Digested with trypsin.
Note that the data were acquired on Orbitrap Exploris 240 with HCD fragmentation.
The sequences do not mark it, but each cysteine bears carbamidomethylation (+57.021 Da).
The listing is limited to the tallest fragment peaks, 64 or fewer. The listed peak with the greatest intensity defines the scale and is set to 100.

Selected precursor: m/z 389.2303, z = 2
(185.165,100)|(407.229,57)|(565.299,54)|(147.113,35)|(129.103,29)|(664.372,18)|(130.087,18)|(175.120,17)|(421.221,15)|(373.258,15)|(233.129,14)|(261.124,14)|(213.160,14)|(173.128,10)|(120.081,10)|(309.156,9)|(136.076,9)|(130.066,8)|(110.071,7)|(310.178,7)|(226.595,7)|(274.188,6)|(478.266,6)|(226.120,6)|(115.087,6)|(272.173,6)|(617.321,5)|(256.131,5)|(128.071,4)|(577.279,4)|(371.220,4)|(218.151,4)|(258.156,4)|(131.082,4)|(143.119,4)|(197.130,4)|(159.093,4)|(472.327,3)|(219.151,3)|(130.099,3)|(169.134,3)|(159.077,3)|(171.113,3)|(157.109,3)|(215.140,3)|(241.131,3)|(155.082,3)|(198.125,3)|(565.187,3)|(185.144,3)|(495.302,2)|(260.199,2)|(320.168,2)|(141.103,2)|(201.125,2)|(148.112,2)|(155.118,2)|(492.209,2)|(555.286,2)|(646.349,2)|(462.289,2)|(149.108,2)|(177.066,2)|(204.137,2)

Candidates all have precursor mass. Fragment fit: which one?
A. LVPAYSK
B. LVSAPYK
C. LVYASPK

LVSAPYK, option B. Per candidate, the matched b and y ions number 4 for A, 7 for B and 4 for C.

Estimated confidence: firm, 98%
Matched peaks:
y1-H2O+	129.103
y1-NH3+	130.087
int. SA-CO	131.082
imm(Y)	136.076
y1+	147.113
int. SA	159.077
a2+	185.165
b2+	213.160
int. PY-CO	233.129
int. SAP	256.131
int. PY	261.124
y2+	310.178
y3+	407.229
y4+	478.266
y5+	565.299
y6+	664.372